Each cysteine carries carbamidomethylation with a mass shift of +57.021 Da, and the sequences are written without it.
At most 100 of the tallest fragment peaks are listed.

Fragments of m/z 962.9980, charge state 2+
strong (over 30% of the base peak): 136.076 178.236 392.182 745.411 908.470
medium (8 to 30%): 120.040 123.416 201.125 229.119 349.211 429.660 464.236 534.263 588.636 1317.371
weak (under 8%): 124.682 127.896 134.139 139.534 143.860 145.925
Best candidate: DLYLAAEQIYPAIN[Deamidated]TTK
Certainty: 90%
Modifications: deamidation on N14
Chemical formula: C88H137N19O29
Matched intensity: 69%
Backbone bonds with an ion: 6 of 16
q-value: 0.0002
Protein match: Arrestin red cell isoform X1 (LOC113502027, A0A7E5WER2)
Protein positions: 85-101
Neutral mass: 1923.981 Da
Peak assignments:
* 136.076 = imm Y
* 201.125 = a2
* 229.119 = b2
* 349.211 = y3
* 392.182 = b3
* 464.236 = y4
* 745.411 = y7
* 908.470 = y8

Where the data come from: The study covers Spodoptera frugiperda and Trichoplusia ni. Sample conditions: strain: High Five; material: cells; extract: tryptic peptides, high pH reversed-phase prefractionated; method: MaxQuant Andromeda peak list, HCD FTMS. Proteins were digested with trypsin. Multiply charged fragments may be listed at their singly charged m/z, since the data were charge-deconvoluted.